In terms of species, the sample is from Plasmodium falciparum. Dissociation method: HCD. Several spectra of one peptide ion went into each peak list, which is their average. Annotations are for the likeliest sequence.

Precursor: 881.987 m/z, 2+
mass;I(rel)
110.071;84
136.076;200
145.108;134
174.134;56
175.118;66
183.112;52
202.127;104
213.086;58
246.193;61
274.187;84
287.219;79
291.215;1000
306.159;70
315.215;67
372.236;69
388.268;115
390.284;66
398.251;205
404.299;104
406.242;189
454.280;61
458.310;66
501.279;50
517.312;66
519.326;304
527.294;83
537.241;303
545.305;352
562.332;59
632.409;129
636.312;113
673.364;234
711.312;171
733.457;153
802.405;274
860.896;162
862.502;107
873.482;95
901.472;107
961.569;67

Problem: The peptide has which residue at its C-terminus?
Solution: Lysine, written K.

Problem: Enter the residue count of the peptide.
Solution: Residue count: 13.

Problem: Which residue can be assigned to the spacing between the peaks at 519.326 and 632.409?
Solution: It works out to 113.083, which fits leucine or isoleucine (L/I) (residue mass 113.084).

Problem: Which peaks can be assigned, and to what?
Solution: 291.22 = y1, 406.24 = y2, 519.33 = y3, 632.41 = y4, 733.46 = y5, 862.50 = y6, 961.57 = y7, 315.22 = b2, 545.31 = b4, 673.36 = b5, 802.41 = b6, 901.47 = b7, 274.19 = y1-NH3, 398.25 = b3-H2O, 527.29 = b4-H2O, 174.13 = a1, 287.22 = a2, 388.27 = a3, 517.31 = a4, 873.48 = p-NH3^2, 145.11 = tag ion

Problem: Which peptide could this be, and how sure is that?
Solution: [+144.1021]-GLTEQEVETILDK[+144.1021] (0.99)

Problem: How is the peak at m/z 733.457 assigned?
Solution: m/z 733.457 = y5; the last 5 residues (TILDK), charge 1+.

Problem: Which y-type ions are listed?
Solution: y1, y2, y3, y4, y5, y6 and y7.

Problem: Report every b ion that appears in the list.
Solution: b2, b4, b5, b6 and b7.